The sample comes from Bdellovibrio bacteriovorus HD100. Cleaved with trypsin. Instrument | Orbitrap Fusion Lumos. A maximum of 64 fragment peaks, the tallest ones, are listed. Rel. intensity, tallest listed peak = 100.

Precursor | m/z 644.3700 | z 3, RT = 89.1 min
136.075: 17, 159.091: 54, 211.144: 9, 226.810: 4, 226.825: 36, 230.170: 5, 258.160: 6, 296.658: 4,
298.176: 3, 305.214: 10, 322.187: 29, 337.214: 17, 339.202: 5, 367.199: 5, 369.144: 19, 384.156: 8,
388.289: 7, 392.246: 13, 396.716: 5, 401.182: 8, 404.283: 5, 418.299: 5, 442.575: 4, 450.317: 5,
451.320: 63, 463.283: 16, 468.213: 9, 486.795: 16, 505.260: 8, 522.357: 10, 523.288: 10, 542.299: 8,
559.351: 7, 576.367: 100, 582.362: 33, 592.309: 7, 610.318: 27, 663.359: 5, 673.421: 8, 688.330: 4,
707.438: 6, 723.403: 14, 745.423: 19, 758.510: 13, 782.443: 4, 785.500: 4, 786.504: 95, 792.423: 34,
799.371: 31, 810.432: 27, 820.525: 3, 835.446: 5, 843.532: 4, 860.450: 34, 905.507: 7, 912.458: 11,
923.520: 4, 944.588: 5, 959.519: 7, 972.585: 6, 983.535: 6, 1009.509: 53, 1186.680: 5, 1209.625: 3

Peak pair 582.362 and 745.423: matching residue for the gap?
It works out to 163.061, which fits tyrosine (Y) (residue mass 163.063).

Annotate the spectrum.
451.320 is y1 +K[+304.2071], 582.362 is y2 +M, 745.423 is y3 +Y, 860.450 is y4 +D, 959.519 is y5 +V, 392.246 is b1 +[+304.2071]-S, 463.283 is b2 +A, 576.367 is b3 +L, 673.421 is b4 +P, 786.504 is b5 +I, 972.585 is b6 +W, 1186.680 is b8 +VD, 758.510 is a5, 944.588 is a6, 211.144 is internal LP, 401.182 is internal WVD, 136.075 is imm. Y, 159.091 is imm. W, 305.214 is whole tag

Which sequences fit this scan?
[+304.2071]-SALPIWVDYMK[+304.2071] (99%)

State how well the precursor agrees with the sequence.
Calc. m/z 644.3701, error -0.1 ppm.

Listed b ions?
b1, b2, b3, b4, b5, b6 and b8.